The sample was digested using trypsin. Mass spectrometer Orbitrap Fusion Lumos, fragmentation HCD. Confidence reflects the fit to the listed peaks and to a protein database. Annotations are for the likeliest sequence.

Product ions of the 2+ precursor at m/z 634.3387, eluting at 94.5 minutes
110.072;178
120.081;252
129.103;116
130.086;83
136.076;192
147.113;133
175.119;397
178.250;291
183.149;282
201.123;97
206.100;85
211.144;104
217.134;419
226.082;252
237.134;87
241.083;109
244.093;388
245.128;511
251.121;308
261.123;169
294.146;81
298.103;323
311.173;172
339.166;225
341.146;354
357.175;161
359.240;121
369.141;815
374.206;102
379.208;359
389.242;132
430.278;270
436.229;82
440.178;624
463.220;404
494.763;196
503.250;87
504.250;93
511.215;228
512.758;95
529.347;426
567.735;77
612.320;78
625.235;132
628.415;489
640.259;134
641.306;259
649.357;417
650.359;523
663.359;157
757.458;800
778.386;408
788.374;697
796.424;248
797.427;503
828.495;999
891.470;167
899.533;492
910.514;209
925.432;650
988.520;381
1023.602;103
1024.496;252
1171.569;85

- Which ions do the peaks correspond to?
  175.119	y1
241.083	b2
298.103	b3
341.146	a4
359.240	y3
369.141	b4
430.278	y4
440.178	b5
511.215	b6
529.347	y5
628.415	y6
640.259	b7
757.458	y7
828.495	y8
899.533	y9

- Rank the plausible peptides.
  (-17.03)-QEGAAAEVVAAIR
ID confidence: 99%
Not ruled out: none found
Probably mixed in: ENLLFPYLEK (2+), giving y1 147.113, b2 244.093, b3 357.175, y3 389.242, y5 649.357, y6 796.424